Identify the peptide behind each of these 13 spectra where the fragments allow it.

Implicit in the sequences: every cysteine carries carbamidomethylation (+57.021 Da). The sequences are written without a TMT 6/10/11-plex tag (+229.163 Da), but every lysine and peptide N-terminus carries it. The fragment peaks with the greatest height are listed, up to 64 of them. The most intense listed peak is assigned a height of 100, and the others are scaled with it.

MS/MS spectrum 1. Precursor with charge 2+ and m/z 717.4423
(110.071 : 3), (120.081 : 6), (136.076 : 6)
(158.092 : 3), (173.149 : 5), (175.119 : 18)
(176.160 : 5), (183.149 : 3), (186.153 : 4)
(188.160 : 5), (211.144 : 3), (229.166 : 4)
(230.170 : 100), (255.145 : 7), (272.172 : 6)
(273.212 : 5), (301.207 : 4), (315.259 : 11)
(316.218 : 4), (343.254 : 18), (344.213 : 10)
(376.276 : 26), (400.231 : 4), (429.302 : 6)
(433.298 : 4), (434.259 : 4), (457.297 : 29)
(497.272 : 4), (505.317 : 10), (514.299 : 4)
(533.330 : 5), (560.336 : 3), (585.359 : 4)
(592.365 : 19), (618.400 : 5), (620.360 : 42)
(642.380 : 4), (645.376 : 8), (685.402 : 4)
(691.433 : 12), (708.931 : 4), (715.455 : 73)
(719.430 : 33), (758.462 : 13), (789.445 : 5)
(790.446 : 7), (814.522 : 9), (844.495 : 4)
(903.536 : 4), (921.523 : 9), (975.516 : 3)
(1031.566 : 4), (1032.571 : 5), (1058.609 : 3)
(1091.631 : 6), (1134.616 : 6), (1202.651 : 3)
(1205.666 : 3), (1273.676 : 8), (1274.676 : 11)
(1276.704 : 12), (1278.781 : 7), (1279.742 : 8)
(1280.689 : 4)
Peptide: LNYVPLEK
Confidence: firm, 99%
PTMs: only the fixed ones
Explained intensity: 62%
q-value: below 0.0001
Order not shown by the fragments: none
Identified fragments:
immonium Y 136.076
internal PL-CO 183.149
internal PL 211.144
cleaved tag 230.170
a1 315.259
b1 343.254
y1 376.276
a2 429.302
b2 457.297
y2 505.317
a3 592.365
y3 618.400
b3 620.360
a4 691.433
precursor-NH3++ 708.931
y4 715.455
b4 719.430
y5 814.522
b7 1058.609
y7 1091.631

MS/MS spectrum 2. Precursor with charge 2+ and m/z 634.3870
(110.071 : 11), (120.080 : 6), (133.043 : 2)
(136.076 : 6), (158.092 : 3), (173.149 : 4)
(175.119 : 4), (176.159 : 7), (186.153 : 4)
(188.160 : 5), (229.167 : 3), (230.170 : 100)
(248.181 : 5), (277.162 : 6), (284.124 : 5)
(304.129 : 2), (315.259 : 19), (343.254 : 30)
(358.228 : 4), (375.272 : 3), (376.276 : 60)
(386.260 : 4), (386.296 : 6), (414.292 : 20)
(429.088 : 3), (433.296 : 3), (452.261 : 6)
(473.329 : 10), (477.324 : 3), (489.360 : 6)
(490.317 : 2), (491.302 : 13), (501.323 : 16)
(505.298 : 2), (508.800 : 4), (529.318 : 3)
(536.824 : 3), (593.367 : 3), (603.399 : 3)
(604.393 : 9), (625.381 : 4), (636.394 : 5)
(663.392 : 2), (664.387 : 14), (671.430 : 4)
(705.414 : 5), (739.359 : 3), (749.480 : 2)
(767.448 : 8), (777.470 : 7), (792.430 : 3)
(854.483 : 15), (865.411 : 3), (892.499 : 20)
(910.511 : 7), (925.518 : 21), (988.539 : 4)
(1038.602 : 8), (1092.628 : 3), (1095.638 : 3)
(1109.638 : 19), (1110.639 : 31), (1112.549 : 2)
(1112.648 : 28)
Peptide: LASYLDK
Confidence: firm, 99%
PTMs: only the fixed ones
Explained intensity: 61%
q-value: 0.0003
Order not shown by the fragments: none
Identified fragments:
immonium Y 136.076
cleaved tag 230.170
a1 315.259
b1 343.254
y1 376.276
a2 386.296
b2 414.292
a3 473.329
y2 491.302
b3 501.323
y3 604.393
precursor-H2O++ 625.381
a4 636.394
b4 664.387
a5 749.480
y4 767.448
b5 777.470
y5 854.483
b6 892.499
y6 925.518

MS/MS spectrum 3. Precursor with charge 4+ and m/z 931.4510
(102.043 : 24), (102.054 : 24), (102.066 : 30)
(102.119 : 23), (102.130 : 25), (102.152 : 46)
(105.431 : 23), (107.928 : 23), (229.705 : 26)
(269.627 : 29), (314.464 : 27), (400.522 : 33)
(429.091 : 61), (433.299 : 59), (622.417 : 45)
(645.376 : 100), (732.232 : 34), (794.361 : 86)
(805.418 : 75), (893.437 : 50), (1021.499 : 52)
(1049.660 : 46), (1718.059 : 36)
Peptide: NYDGDVQSDSVAQGYGSLGMMTSVLICPDGK
Confidence: tentative, 60%
Identified fragments:
y2 433.299
y4 645.376
b5 794.361
y5 805.418
b6 893.437
b7 1021.499

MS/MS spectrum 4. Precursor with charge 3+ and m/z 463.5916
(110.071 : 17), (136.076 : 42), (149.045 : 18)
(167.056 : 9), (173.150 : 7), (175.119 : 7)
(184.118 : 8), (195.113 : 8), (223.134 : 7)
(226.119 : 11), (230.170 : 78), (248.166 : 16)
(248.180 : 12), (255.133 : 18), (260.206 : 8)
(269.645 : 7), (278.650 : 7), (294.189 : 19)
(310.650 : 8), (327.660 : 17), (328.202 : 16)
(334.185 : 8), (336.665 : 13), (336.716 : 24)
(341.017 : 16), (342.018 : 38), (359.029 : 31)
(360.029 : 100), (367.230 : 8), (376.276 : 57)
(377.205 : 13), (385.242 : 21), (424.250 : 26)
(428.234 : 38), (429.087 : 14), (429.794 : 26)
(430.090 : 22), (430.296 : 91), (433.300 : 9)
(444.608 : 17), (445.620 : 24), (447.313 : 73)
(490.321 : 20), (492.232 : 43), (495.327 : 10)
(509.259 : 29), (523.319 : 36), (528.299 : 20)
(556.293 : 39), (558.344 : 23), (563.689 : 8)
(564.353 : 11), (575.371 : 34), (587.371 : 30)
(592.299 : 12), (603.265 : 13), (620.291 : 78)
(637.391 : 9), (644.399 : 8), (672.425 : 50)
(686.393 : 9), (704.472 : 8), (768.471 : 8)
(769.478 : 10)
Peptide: M(+15.99)DQPPQAK
Confidence: firm, 99%
PTMs: oxidation on M1
Explained intensity: 41%
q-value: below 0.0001
Order not shown by the fragments: none
Identified fragments:
cleaved tag 230.170
y4-NH3++ 328.202
y4++ 336.716
y1 376.276
b1 377.205
y5++ 385.242
b2-CH4SO 428.234
y2 447.313
b2 492.232
b3-CH4SO 556.293
y3-NH3 558.344
y3 575.371
a3 592.299
b3-NH3 603.265
b3 620.291
y4 672.425
y5 769.478

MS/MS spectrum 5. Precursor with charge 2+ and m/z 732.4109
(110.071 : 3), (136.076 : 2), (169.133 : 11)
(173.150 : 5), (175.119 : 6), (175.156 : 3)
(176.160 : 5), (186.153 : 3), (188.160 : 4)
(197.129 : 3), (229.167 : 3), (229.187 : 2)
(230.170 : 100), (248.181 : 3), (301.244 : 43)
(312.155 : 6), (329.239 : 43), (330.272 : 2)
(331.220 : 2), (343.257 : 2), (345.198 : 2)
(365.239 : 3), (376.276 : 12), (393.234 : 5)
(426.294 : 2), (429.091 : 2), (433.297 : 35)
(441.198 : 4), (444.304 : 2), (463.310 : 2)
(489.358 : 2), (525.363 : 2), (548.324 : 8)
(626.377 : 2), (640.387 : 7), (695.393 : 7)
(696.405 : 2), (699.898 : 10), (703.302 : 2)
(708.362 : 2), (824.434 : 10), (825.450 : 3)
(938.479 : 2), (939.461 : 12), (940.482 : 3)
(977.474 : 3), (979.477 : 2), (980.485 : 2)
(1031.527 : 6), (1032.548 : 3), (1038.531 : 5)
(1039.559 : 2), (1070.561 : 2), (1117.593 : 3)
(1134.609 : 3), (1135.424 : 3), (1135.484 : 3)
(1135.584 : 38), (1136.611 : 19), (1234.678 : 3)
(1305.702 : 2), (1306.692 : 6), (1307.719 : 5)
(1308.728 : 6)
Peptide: VPVDEFDGK
Confidence: firm, 99%
PTMs: only the fixed ones
Explained intensity: 69%
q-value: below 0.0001
Order not shown by the fragments: none
Identified fragments:
internal PV-CO 169.133
internal PV 197.129
cleaved tag 230.170
a1 301.244
internal PVD 312.155
b1 329.239
y1 376.276
b2 426.294
y2 433.297
internal PVDE 441.198
b3 525.363
y3 548.324
b4 640.387
y4 695.393
y5 824.434
y6 939.461
b7 1031.527
y7 1038.531
y8 1135.584

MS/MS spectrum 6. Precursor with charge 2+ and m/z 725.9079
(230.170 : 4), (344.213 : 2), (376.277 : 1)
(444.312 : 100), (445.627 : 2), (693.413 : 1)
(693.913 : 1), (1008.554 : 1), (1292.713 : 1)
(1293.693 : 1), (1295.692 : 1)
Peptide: NVSQSQMAK
Confidence: good, 90%
PTMs: only the fixed ones
Explained intensity: 7%
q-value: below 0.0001
Order not shown by the fragments: S3-A8
Identified fragments:
cleaved tag 230.170
b1 344.213
y1 376.277
y7 1008.554

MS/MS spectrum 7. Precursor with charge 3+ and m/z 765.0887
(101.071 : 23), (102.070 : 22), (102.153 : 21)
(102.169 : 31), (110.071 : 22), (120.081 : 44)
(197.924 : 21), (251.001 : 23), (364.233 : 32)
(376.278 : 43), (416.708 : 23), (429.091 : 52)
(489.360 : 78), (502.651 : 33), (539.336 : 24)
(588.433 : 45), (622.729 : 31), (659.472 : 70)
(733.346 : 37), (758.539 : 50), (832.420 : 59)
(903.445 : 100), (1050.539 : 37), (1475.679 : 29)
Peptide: CVDEVAFQEEVVAVLK
Confidence: firm, 99%
PTMs: only the fixed ones
Explained intensity: 58%
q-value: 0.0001
Order not shown by the fragments: C1-E4, F7-V11
Identified fragments:
immonium Q 101.071
immonium F 120.081
y1 376.278
y2 489.360
y3 588.433
y4 659.472
b4 733.346
y5 758.539
b5 832.420
b6 903.445

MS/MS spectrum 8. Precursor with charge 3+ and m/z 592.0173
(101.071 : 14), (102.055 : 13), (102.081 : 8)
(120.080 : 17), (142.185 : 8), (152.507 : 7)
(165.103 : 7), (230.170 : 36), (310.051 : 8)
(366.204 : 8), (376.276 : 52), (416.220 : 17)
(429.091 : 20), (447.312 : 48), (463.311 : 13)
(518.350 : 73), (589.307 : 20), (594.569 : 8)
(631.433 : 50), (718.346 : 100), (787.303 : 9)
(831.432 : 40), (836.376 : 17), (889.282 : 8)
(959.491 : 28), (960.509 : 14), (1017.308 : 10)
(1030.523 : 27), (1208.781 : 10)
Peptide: TEEELQAILAAK
Confidence: firm, 99%
PTMs: only the fixed ones
Explained intensity: 73%
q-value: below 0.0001
Order not shown by the fragments: T1-E3
Identified fragments:
immonium Q 101.071
immonium E 102.055
cleaved tag 230.170
y1 376.276
y2 447.312
y3 518.350
b3 589.307
y4 631.433
b4 718.346
b5 831.432
b6 959.491
b7 1030.523

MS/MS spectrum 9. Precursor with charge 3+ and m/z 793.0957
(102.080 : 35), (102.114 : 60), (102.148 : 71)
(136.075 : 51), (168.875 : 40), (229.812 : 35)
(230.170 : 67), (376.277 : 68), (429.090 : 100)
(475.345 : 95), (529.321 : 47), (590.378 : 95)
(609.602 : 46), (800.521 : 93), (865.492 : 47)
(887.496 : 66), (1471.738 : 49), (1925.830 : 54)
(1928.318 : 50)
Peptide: LEGPFNIESVM(+15.99)DPIDVK
Confidence: good, 90%
PTMs: oxidation on M11
Explained intensity: 45%
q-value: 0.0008
Order not shown by the fragments: L1-G3, P4-N6, I7-D12, P13-I14
Identified fragments:
cleaved tag 230.170
y1 376.277
y2 475.345
b3 529.321
y3 590.378
y5 800.521
b6 887.496

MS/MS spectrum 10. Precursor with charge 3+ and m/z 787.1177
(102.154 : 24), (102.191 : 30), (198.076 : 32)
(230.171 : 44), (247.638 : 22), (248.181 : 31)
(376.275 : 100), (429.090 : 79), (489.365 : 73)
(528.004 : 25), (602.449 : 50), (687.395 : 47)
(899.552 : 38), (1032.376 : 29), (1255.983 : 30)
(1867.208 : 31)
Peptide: TNELVLGLEDDDTLLLK
Confidence: good, 90%
PTMs: only the fixed ones
Explained intensity: 51%
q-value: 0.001
Order not shown by the fragments: T1-L4, V5-L6, G7-L14
Identified fragments:
cleaved tag 230.171
y1 376.275
y2 489.365
y3 602.449
b4 687.395
b6 899.552

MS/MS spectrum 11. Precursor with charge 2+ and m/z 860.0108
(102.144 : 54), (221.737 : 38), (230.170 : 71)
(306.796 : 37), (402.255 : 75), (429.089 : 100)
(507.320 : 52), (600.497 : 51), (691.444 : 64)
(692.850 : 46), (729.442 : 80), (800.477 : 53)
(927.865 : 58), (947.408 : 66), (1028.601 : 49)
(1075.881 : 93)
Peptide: TAVLDAIDALMK
Confidence: good, 90%
PTMs: only the fixed ones
Explained intensity: 38%
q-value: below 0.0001
Order not shown by the fragments: T1-A2, V3-D5, I7-D8, A9-L10, M11-K12
Identified fragments:
b2 402.255
y2 507.320
y4 691.444
b5 729.442
b6 800.477
b8 1028.601

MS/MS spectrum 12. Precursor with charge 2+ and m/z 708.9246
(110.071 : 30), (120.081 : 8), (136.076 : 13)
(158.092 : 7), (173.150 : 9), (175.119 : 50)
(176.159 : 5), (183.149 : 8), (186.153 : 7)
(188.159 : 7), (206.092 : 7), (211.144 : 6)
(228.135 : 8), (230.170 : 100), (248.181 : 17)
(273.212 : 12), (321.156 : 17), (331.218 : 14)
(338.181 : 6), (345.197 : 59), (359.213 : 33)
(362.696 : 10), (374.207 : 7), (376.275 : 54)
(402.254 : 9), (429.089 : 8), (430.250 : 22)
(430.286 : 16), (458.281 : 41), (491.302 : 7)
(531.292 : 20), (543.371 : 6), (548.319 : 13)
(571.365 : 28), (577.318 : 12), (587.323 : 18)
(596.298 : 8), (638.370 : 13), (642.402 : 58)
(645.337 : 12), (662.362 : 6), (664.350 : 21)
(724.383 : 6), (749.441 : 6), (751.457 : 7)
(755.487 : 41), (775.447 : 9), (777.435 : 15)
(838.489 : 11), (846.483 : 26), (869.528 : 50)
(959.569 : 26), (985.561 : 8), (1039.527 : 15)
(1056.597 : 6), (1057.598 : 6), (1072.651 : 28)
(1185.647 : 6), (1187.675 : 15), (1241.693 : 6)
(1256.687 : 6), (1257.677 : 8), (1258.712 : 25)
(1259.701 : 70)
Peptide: DIIALNPLYR
Confidence: firm, 99%
PTMs: only the fixed ones
Explained intensity: 55%
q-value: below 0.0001
Order not shown by the fragments: P7-L8
Identified fragments:
immonium Y 136.076
y1-NH3 158.092
y1 175.119
internal PL-CO 183.149
internal PL 211.144
internal LN 228.135
cleaved tag 230.170
y2-NH3 321.156
y2 338.181
b1 345.197
internal PLY 374.207
a2 430.286
b2 458.281
y4-NH3 531.292
a3 543.371
y4 548.319
b3 571.365
b4 642.402
y5-NH3 645.337
y5 662.362
b5 755.487
y6 775.447
y7 846.483
b6 869.528
y8 959.569
y9 1072.651

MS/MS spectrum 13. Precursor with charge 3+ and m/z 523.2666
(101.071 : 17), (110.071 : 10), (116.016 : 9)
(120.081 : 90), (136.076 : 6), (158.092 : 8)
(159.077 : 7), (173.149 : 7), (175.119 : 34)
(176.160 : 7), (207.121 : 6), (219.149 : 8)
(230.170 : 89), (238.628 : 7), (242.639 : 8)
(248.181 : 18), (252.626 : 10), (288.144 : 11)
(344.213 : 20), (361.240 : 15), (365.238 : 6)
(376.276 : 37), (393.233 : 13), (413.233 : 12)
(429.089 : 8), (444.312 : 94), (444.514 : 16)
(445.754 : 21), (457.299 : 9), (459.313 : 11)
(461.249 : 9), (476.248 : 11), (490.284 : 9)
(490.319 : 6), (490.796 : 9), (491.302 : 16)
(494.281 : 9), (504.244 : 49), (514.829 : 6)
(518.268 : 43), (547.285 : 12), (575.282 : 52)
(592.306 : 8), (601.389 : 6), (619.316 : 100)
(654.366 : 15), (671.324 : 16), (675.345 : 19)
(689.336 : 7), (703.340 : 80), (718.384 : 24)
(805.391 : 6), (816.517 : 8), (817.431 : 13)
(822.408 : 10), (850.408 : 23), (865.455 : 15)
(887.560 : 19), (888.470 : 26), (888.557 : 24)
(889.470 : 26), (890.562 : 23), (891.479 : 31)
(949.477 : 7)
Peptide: NCAQFVTGSQAR
Confidence: firm, 99%
PTMs: only the fixed ones
Explained intensity: 53%
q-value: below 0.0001
Order not shown by the fragments: S9-A11
Identified fragments:
immonium Q 101.071
immonium F 120.081
y1-NH3 158.092
internal TG 159.077
y1 175.119
cleaved tag 230.170
b1 344.213
y4 461.249
a2 476.248
b2 504.244
y5 518.268
a3 547.285
b3 575.282
y6 619.316
a4 675.345
b4 703.340
y7 718.384
a5 822.408
b5 850.408
y8 865.455
b6 949.477

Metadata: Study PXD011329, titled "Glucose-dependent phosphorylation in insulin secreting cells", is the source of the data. Species of origin: Rattus norvegicus. Proteins were cut into peptides with trypsin. Data were collected on LTQ Orbitrap Elite.